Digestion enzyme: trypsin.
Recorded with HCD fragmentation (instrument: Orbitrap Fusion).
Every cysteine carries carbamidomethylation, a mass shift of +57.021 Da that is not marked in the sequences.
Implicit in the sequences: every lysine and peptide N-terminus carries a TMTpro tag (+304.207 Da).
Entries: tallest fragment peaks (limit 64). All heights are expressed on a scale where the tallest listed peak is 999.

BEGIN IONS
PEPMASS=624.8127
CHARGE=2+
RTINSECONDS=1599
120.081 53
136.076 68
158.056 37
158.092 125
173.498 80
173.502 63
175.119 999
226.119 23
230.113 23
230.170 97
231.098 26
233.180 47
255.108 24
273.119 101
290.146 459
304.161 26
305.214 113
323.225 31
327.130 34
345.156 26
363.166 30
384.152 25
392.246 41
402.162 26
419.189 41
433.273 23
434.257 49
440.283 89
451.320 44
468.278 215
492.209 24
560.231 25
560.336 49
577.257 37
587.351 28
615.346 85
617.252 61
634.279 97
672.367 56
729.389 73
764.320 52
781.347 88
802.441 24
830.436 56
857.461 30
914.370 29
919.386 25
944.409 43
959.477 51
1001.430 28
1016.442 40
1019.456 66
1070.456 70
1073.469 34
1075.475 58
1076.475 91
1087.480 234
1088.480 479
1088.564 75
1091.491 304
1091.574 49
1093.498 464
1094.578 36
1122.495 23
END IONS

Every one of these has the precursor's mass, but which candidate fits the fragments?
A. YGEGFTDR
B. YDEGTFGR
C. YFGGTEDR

Choice C, YFGGTEDR.

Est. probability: 0.99
Peak assignments: 175.119 [y1], 290.146 [y2], 419.189 [y3], 577.257 [y5], 634.279 [y6], 781.347 [y7], 468.278 [b1], 615.346 [b2], 672.367 [b3], 729.389 [b4], 830.436 [b5], 959.477 [b6], 158.092 [y1-NH3], 273.119 [y2-NH3], 402.162 [y3-NH3], 560.231 [y5-NH3], 617.252 [y6-NH3], 764.320 [y7-NH3], 440.283 [a1], 587.351 [a2], 802.441 [a5], 231.098 [internal TE], 363.166 [internal FGGT], 120.081 [immonium F], 136.076 [immonium Y], 305.214 [cleaved tag]